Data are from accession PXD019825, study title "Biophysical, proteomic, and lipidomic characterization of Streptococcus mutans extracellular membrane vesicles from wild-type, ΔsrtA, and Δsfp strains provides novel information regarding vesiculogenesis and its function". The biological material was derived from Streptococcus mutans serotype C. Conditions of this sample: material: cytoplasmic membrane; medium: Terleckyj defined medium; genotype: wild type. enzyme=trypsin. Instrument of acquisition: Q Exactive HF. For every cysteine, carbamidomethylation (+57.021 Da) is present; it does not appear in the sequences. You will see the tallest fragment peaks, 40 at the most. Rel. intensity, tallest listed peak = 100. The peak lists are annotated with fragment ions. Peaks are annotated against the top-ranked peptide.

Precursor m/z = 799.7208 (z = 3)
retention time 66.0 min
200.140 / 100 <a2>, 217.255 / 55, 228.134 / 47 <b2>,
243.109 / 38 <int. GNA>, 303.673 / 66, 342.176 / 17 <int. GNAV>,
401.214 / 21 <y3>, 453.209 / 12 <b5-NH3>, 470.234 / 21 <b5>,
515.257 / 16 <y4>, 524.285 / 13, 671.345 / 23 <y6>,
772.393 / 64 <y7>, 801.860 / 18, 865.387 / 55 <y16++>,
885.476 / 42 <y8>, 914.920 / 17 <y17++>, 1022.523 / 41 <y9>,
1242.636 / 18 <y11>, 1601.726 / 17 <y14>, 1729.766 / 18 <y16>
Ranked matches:
- NIGNAVVGAN(deam)EDGYHLTGVNPER 90%
Mods: deamidation on N10
Elemental formula: C101H157N31O37
Precursor error: +2.0 ppm
Share of listed intensity explained: 79%
Bonds covered: 12 of 22
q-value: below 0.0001
From protein: Proline--tRNA ligase (proS, Q8DSJ9)
Location: 390-412
Organism: Streptococcus mutans
Residues whose order the peaks leave open: N1-I2, G3-A5, G8-A9, N10-D12, G13-Y14, G18-V19, P21-R23